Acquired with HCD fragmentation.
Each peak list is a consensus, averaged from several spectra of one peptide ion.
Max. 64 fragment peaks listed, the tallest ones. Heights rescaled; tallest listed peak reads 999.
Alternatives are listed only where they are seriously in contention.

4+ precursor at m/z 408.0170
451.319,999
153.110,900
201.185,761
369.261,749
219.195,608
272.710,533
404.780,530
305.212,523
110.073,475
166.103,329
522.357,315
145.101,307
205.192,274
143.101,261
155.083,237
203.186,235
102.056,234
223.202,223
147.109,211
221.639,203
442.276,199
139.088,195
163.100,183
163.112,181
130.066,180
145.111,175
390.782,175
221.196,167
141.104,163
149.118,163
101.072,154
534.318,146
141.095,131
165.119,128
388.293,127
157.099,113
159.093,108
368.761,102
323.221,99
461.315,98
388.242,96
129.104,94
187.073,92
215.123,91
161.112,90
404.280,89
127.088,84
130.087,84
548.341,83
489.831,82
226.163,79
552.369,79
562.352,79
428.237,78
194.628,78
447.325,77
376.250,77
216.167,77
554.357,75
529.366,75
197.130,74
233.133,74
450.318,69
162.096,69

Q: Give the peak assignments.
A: 102.056 imm(E), 226.163 y1^2+, 305.212 intact tag, 369.261 b1^2+, 404.780 b2^2+, 451.319 y1, 489.831 b4^2+, 522.357 y2, 554.357 b5^2+

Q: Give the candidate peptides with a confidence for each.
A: [iTRAQ8plex]-K[iTRAQ8plex]AIGEAK[iTRAQ8plex] - almost certain, 99%

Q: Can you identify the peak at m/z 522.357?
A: The identity of the m/z 522.357 peak is y2: the last 2 residues (AK), charge 1+.

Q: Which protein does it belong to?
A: DNA protection during starvation protein (dps, P0ABT2), residues 134 to 140.

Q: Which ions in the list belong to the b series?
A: b1, b2, b4 and b5.

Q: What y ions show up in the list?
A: y1 and y2.